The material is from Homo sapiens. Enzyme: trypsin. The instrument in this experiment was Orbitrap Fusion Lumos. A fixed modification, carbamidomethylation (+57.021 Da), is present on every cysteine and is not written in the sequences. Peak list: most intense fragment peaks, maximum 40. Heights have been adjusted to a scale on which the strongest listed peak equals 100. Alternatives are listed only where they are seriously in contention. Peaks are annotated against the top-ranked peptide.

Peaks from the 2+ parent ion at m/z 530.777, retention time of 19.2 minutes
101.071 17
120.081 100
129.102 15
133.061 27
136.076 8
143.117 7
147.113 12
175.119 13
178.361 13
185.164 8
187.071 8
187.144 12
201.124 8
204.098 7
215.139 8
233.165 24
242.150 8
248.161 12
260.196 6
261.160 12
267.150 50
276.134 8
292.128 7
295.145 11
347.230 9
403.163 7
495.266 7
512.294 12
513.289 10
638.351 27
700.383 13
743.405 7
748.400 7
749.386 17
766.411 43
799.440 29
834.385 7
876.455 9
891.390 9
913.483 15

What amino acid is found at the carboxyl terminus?
K, lysine.

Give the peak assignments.
101.07 (immonium Q), 120.08 (immonium F), 129.10 (y1-18), 136.08 (immonium Y), 147.11 (y1), 201.12 (internal VT), 248.16 (y2), 267.15 (a2), 276.13 (internal FQ), 292.13 (internal QY), 295.15 (b2), 347.23 (y3), 638.35 (y5), 748.40 (y6-18), 749.39 (y6-17), 766.41 (y6), 913.48 (y7)

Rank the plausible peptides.
  FFQYQVTK	0.99